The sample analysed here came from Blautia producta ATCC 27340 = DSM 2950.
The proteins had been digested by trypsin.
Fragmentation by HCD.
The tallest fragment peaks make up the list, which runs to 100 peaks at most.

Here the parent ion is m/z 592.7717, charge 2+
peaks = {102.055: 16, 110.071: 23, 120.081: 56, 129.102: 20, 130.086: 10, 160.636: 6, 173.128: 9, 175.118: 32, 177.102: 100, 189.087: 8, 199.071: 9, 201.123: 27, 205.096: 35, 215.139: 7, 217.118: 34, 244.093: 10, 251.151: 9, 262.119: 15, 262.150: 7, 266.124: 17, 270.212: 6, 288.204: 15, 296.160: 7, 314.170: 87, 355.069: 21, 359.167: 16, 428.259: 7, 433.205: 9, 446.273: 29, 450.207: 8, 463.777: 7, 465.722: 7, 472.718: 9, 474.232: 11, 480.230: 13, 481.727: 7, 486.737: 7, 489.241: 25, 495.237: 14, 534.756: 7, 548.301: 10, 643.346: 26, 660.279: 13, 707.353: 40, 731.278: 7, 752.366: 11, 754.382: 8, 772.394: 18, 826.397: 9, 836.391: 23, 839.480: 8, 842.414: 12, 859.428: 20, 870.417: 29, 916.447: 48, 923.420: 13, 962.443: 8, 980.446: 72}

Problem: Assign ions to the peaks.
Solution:
| m/z | ion |
|---|---|
| 175.118 | y1 +R |
| 288.204 | y2 +I |
| 446.273 | y4 +SA |
| 707.353 | y6 +NM(+15.99) |
| 836.391 | y7 +E |
| 923.420 | y8 +S |
| 980.446 | y9 +G |
| 205.096 | b2 +GF |
| 262.119 | b3 +G |
| 428.259 | y4-H2O |
| 772.394 | y7-CH4SO |
| 859.428 | y8-CH4SO |
| 916.447 | y9-CH4SO |
| 962.443 | y9-H2O |
| 481.727 | y9-H2O++ |
| 177.102 | a2 |
| 102.055 | E immonium |
| 120.081 | F immonium |

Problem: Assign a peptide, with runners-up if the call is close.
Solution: {"GFGSENM(+15.99)SAIR": "99%"}

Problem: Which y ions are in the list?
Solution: y1, y2, y4, y6, y7, y8 and y9.

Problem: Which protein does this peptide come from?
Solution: Fumarate hydratase (GXM18_18340, A0ABX6JD79), residues 146 to 156.

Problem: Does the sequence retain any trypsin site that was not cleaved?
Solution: No missed sites.